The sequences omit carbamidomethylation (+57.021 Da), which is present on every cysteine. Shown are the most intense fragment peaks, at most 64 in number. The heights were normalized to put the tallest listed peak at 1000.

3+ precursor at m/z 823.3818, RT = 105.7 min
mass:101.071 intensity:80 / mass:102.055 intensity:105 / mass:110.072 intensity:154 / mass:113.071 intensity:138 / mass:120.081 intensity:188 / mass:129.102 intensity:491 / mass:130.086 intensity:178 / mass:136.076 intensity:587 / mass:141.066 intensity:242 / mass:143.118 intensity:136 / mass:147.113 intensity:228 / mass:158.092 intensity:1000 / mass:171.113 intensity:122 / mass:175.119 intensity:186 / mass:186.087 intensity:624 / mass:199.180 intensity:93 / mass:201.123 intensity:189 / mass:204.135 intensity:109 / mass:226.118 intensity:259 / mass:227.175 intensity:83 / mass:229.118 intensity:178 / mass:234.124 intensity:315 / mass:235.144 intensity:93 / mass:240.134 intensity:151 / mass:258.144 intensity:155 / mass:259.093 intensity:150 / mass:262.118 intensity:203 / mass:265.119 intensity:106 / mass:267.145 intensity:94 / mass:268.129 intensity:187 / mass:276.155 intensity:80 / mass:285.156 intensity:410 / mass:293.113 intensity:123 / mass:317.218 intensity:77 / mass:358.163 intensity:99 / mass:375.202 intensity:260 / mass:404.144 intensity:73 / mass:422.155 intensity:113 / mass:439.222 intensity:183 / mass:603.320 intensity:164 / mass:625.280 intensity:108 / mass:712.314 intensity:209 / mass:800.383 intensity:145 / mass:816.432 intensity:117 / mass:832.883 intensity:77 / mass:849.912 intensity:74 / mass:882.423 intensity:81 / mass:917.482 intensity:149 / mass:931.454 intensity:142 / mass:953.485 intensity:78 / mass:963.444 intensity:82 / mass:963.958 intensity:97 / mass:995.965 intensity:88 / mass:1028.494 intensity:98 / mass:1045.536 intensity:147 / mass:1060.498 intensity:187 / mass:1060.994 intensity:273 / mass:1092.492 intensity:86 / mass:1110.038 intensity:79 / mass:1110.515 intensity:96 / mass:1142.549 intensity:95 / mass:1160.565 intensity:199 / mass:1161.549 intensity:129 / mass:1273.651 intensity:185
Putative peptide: NAVEEYVYEM(+15.99)RDKLSGEYEK
Est. probability: 90%
Chemical formula: C107H162N26O39S | Calculated mass: 2467.1213 Da | Precursor error: +0.9 ppm | Intensity explained: 51% | Backbone bonds with an ion: 9 of 19 | Observed mass: 2467.124 Da | Residues whose order the peaks leave open: N1-A2, Y6-D12, K13-L14, G16-E17
Fragment matches: imm E 102.055; y1-18 129.102; y1-17 130.086; imm Y 136.076; y1 147.113; a2 158.092; b2 186.087; y2-18 258.144; b3-18 267.145; b3-17 268.129; y2 276.155; b3 285.156; internal VEE 358.163; internal EEY-18 404.144; internal EEY 422.155; y3 439.222; y5 625.280; y6 712.314; y15-64^2 931.454; y8 953.485; y15^2 963.444; y17-64^2 1060.498; y17-64^2 M+1 1060.994; y17^2 1092.492

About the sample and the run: The sample material stems from Homo sapiens. Sample details: material: primary fibroblasts; treatment: interleukin 1-beta; extract: cytoplasmic fraction; method: Q Exactive, data-dependent, label-free. Protein digestion was performed with trypsin. The method of fragmentation was HCD.